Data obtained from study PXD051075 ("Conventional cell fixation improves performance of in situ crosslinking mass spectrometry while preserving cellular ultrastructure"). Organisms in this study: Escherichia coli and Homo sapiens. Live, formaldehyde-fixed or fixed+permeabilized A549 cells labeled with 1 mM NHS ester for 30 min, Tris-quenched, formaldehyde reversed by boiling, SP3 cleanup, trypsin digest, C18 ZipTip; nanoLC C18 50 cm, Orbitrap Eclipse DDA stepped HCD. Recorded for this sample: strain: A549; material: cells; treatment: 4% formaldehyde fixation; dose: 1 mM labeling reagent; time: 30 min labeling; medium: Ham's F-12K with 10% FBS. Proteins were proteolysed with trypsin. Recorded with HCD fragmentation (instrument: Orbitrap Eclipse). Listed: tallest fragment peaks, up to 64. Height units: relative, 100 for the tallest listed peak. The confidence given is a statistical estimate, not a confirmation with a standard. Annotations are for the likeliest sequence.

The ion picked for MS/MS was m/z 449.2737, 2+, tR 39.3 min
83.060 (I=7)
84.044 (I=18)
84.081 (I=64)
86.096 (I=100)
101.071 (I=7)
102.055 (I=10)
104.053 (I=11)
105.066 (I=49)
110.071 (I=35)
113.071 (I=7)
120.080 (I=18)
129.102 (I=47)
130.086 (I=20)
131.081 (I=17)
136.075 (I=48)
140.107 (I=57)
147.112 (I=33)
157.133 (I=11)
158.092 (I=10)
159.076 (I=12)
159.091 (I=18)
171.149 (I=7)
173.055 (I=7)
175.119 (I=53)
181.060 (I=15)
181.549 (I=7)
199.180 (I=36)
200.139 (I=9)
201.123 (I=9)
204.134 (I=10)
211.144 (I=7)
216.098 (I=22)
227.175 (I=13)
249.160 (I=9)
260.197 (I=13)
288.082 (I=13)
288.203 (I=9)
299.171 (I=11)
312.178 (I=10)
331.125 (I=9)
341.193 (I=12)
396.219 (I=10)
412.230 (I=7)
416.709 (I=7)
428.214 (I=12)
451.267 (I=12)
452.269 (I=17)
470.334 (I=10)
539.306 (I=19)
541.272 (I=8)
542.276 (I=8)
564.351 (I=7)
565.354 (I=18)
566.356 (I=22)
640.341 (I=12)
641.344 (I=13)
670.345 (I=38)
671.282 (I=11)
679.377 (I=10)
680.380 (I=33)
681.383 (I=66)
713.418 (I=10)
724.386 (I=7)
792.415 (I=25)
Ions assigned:
mz,ion
147.112,y1 +K
260.197,y2 +I
470.334,y4 +PI
713.418,y6 +NE
299.171,b2 +K[Propionyl]N
428.214,b3 +E
129.102,y1-H2O
130.086,y1-NH3
157.133,a1
84.044,immonium E-H2O
84.081,immonium K-NH3
86.096,immonium L/I
102.055,immonium E
Assignment: K[Propionyl]NEPIIK
P(correct): 60%
Neutral mass: 896.533 Da